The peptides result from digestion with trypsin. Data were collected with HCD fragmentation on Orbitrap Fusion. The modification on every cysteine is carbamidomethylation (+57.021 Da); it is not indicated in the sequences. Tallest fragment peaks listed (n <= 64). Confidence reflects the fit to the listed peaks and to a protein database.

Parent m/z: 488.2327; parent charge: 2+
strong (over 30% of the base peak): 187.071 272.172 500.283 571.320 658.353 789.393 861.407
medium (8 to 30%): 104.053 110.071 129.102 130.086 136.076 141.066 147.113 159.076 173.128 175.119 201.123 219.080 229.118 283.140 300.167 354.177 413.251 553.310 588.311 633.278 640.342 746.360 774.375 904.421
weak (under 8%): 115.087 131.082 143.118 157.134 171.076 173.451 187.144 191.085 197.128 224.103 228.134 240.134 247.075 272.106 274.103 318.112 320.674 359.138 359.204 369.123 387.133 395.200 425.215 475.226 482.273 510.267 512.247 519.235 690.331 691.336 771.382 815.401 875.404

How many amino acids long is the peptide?
9 amino acid residues.

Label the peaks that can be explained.
104.053: M immonium
110.071: H immonium
129.102: y1-H2O
130.086: y1-NH3
147.113: y1
159.076: a2
173.128: int(SI-CO)
187.071: b2
191.085: int(MS-CO)
201.123: int(SI)
219.080: int(MS)
247.075: int(DM)
283.140: y2-NH3
300.167: y2
318.112: b3
320.674: y6-H2O^2+
354.177: int(SIH[Oxidation])
387.133: b4-H2O
395.200: y7^2+
413.251: y3
425.215: int(ASIH[Oxidation])
482.273: y4-H2O
500.283: y4
553.310: y5-H2O
571.320: y5
640.342: y6-H2O
658.353: y6
771.382: y7-H2O
789.393: y7
904.421: y8

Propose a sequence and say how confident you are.
ADMSASIH[Oxidation]K
Match probability: 90%